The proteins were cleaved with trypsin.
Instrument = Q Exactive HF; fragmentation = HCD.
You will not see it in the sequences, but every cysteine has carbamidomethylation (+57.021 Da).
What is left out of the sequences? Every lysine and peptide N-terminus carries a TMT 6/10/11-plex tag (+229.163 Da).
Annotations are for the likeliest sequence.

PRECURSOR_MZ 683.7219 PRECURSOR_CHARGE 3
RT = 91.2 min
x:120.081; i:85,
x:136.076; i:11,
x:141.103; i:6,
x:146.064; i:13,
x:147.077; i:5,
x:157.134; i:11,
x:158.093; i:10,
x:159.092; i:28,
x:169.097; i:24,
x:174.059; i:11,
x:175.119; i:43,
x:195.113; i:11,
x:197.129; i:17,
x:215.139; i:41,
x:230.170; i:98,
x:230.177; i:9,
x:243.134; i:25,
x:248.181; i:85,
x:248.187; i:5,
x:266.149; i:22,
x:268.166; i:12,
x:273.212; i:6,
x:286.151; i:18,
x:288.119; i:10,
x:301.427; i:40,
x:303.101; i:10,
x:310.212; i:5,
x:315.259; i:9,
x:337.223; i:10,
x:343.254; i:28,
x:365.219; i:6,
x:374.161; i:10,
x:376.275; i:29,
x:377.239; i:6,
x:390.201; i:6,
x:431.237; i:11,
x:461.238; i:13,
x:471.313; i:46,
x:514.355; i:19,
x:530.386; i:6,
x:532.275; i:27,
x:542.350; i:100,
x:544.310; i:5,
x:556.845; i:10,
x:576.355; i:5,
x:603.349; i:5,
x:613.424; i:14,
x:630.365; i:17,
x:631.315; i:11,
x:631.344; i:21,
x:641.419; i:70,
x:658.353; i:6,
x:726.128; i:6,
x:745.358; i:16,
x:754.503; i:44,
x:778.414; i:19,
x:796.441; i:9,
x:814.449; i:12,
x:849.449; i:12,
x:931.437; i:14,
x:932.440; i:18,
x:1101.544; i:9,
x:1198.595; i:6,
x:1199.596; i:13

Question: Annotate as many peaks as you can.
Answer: 175.119 -> y1, 431.237 -> y3, 631.315 -> y5, 745.358 -> y6, 931.437 -> y7, 1101.544 -> y9, 1198.595 -> y10, 343.254 -> b1, 471.313 -> b2, 542.350 -> b3, 641.419 -> b4, 754.503 -> b5, 158.093 -> y1-17, 286.151 -> y2-17, 315.259 -> a1, 514.355 -> a3, 613.424 -> a4, 266.149 -> internal PPA, 268.166 -> internal PAV, 310.212 -> internal VLP, 365.219 -> internal PPAV, 159.092 -> imm(W), 230.170 -> whole tag

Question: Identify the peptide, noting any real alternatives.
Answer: LQAVLPPAVWNAEQQR (99%)